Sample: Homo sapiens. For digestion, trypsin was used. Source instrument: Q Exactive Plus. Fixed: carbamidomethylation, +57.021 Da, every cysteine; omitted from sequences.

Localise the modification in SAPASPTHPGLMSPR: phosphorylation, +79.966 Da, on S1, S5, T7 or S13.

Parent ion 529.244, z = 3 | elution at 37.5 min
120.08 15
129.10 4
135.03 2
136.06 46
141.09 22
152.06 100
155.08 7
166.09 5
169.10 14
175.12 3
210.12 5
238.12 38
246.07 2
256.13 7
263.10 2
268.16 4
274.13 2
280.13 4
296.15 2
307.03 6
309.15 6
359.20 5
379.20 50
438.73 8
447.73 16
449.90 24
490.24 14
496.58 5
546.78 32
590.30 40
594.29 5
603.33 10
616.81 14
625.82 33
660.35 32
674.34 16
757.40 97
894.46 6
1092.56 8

S[Phospho]APASPTHPGLMSPR, with S1 as the site. ion(s): y11++ at 590.30, y12++ at 625.82 and y13++ at 674.34 | fits: S1 | does not fit: S5. The modification must be on S1, not on T7, to fit y10++ at 546.78, y11++ at 590.30 and y12++ at 625.82. Ion evidence (y7++ at 379.20, y11++ at 590.30 and y7 at 757.40) fits S1, not S13.

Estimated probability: 99%
Matched peaks: y1 at 175.12, y3 at 359.20, y4 at 490.24, y5 at 603.33, y6 at 660.35, y7 at 757.40, y7++ at 379.20, y8 at 894.46, y8++ at 447.73, y10 at 1092.56, y10++ at 546.78, y11++ at 590.30, y12++ at 625.82, y13++ at 674.34, y13+++ at 449.90, y8-H2O++ at 438.73, y12-H2O++ at 616.81, b3-H3PO4 at 238.12, b4-H3PO4 at 309.15, b7-H3PO4 at 594.29, p-H3PO4+++ at 496.58, int(PG) at 155.08, int(AP) at 169.10, int(PAS) at 256.13, int(PGL) at 268.16